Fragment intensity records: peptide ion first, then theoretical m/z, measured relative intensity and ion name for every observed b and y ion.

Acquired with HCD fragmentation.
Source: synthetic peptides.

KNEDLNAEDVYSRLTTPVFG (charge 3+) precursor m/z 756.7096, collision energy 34
223.108	100 [y2]
243.145	4 [b2]
322.176	2 [y3]
357.674	1 [b6^2+]
372.188	6 [b3]
393.193	3 [b7^2+]
419.229	22 [y4]
487.215	11 [b4]
515.228	5 [b9^2+]
520.277	6 [y5]
564.762	1 [b10^2+]
600.299	9 [b5]
621.324	3 [y6]
714.342	7 [b6]
767.860	6 [b13^2+]
785.379	5 [b7]
824.402	4 [b14^2+]
874.926	9 [b15^2+]
890.509	3 [y8]
914.421	3 [b8]
925.450	20 [b16^2+]
973.976	3 [b17^2+]
977.541	3 [y9]
1023.511	16 [b18^2+]
1029.448	11 [b9]
1140.605	3 [y10]

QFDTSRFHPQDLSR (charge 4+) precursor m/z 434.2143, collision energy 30
175.119	7 [y1]
262.151	7 [y2]
358.190	100 [y6^2+]
372.846	3 [b9^3+]
375.235	17 [y3]
414.883	4 [y10^3+]
448.565	20 [y11^3+]
486.908	39 [y12^3+]
490.262	38 [y4]
535.930	7 [y13^3+]
618.321	33 [y5]
621.821	3 [y10^2+]
715.373	22 [y6]
729.858	3 [y12^2+]

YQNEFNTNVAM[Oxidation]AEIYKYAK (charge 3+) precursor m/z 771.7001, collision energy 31
147.113	22 [y1]
218.150	22 [y2]
292.129	100 [b2]
381.213	36 [y3]
406.172	12 [b3]
509.308	25 [y4]
535.215	12 [b4]
602.308	16 [y10^2+]
651.842	4 [y11^2+]
672.372	35 [y5]
682.283	4 [b5]
708.863	6 [y12^2+]
759.387	17 [y13^2+]
785.456	22 [y6]
816.409	21 [y14^2+]
889.943	29 [y15^2+]
914.498	15 [y7]
954.464	14 [y16^2+]
985.535	40 [y8]
1011.485	41 [y17^2+]
1132.571	26 [y9]
1203.608	44 [y10]
1302.676	5 [y11]
1416.719	7 [y12]

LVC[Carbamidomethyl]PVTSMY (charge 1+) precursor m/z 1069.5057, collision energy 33
182.081	3 [y1]
213.160	27 [b2]
313.122	28 [y2]
373.190	100 [b3]
400.154	4 [y3]
470.243	20 [b4]
501.201	16 [y4]
569.312	13 [b5]
600.270	11 [y5]
670.359	9 [b6]
697.323	71 [y6]
757.391	8 [b7]
857.353	22 [y7]
888.432	3 [b8]

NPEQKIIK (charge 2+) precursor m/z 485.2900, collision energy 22
147.113	20 [y1]
212.103	7 [b2]
260.197	10 [y2]
341.146	5 [b3]
355.695	1 [b6^2+]
373.281	4 [y3]
379.742	12 [y6^2+]
412.237	2 [b7^2+]
428.269	100 [y7^2+]
469.204	3 [b4]
501.376	4 [y4]
597.299	2 [b5]
629.434	12 [y5]
710.383	9 [b6]
758.477	11 [y6]
823.467	18 [b7]
855.530	5 [y7]

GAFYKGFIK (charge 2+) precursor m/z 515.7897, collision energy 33
129.066	18 [b2]
147.113	60 [y1]
260.197	19 [y2]
276.134	39 [b3]
378.226	10 [y6^2+]
407.265	8 [y3]
439.198	4 [b4]
451.760	68 [y7^2+]
464.287	64 [y4]
487.279	21 [y8^2+]
567.293	2 [b5]
592.382	78 [y5]
624.314	11 [b6]
755.445	100 [y6]
771.382	43 [b7]
884.466	12 [b8]
902.513	43 [y7]

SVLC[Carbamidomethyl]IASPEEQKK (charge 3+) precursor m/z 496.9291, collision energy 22
147.113	2 [y1]
187.108	20 [b2]
275.208	1 [y2]
300.192	3 [b3]
379.706	7 [y6^2+]
423.222	3 [y7^2+]
458.740	4 [y8^2+]
460.222	1 [b4]
515.282	11 [y9^2+]
532.309	1 [y4]
573.307	1 [b5]
595.298	30 [y10^2+]
644.344	1 [b6]
651.840	100 [y11^2+]
701.374	1 [y12^2+]
758.404	8 [y6]
828.428	2 [b8]
845.436	3 [y7]
916.473	4 [y8]
957.471	2 [b9]
1029.557	2 [y9]

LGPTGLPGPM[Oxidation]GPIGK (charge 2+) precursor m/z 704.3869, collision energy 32
147.113	20 [y1]
171.113	11 [b2]
204.134	9 [y2]
268.166	12 [b3]
317.218	4 [y3]
369.213	16 [b4]
426.235	20 [b5]
435.231	13 [y9^2+]
539.319	19 [b6]
619.334	8 [y13^2+]
647.845	6 [y14^2+]
772.402	10 [y8]
869.455	100 [y9]
1039.560	10 [y11]

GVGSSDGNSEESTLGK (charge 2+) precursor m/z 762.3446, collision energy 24
147.113	11 [y1]
157.097	26 [b2]
204.134	51 [y2]
214.119	13 [b3]
301.151	25 [b4]
317.218	20 [y3]
388.183	9 [b5]
418.266	15 [y4]
503.210	14 [b6]
505.298	24 [y5]
612.273	15 [y12^2+]
634.341	19 [y6]
655.789	20 [y13^2+]
674.274	6 [b8]
684.300	100 [y14^2+]
733.834	10 [y15^2+]
763.383	25 [y7]
850.415	37 [y8]
964.458	17 [y9]
1019.391	7 [b11]
1021.480	52 [y10]
1136.507	47 [y11]
1223.539	49 [y12]
1310.571	11 [y13]
1320.555	9 [b14]
1367.592	43 [y14]